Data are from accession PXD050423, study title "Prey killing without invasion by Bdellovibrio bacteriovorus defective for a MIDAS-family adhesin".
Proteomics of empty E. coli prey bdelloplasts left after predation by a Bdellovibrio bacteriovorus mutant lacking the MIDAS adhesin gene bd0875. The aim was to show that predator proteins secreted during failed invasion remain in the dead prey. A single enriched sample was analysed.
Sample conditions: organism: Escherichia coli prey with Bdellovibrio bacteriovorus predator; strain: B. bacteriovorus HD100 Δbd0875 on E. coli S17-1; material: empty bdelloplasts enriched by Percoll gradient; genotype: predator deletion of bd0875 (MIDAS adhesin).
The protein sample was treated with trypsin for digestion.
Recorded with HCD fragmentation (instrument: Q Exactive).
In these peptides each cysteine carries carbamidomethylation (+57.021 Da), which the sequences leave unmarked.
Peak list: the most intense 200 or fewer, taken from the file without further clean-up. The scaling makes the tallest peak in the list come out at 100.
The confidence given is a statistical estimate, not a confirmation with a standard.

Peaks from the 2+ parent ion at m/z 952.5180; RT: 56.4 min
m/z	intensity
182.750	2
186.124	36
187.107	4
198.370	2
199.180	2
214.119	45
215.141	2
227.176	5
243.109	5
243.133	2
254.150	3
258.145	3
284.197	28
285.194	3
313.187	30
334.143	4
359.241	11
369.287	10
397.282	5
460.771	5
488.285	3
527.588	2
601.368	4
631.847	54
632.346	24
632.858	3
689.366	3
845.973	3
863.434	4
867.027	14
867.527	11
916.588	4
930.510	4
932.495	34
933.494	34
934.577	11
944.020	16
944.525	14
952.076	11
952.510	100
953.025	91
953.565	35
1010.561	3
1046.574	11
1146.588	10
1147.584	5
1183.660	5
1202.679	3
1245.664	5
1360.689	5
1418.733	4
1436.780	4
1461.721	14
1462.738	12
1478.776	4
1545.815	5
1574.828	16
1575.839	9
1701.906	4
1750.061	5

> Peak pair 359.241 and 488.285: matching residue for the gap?
A difference of 129.044 is observed; it matches glutamate (E), residue mass 129.043.

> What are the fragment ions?
y3	359.24
y4	488.29
y5	601.37
y10^2+	631.85
y11^2+	689.37
y12	1478.78
y14^2+	845.97
b2	214.12
b3	313.19
b13	1545.82
y9-NH3	1146.59
y10-NH3	1245.66
y11-NH3	1360.69
y12-NH3	1461.72
y13-NH3	1574.83
a2	186.12
a3	285.19
precursor-NH3^2+	944.02
int IT	215.14
int LE	243.13
y10^2+ iso1	632.35
precursor-NH3^2+ iso1	944.53
y9-NH3 iso1	1147.58
y13-NH3 iso1	1575.84

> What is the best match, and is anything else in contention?
NVVITDVNEYRLELAR (99%)

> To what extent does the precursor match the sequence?
m/z (calc) = 952.5154; error = +2.7 ppm.

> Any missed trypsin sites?
1 (after R11).

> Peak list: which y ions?
y3, y4, y5, y10, y11, y12 and y14.